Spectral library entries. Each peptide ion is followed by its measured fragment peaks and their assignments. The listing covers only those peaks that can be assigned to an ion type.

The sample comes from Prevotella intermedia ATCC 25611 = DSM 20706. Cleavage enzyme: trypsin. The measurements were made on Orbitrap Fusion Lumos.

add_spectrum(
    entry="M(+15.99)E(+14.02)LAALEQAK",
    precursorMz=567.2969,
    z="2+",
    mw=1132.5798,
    x=[84.044, 84.080, 86.096, 101.071, 129.102, 130.086, 147.113, 201.123, 218.150, 227.103, 263.106, 291.101, 328.198, 329.182, 340.187, 346.208, 404.185, 475.252, 535.298, 588.336, 659.372, 730.409, 843.493, 986.552],
    int=[614, 845, 1525, 739, 3374, 1637, 4455, 1193, 886, 757, 6796, 5532, 600, 759, 1335, 1622, 5034, 1954, 2484, 2866, 4672, 9999, 6801, 1311],
    assignment=["immonium E-H2O", "immonium K-NH3", "immonium L/I", "immonium Q", "y1-H2O", "y1-NH3", "y1", "y2-NH3", "y2", "b2-CH4SO", "a2", "b2", "y3-H2O", "y3-NH3", "b3-CH4SO", "y3", "b3", "y4", "precursor-CH4SO²⁺", "y5", "y6", "y7", "y8", "y9"]
)
Reliability: probable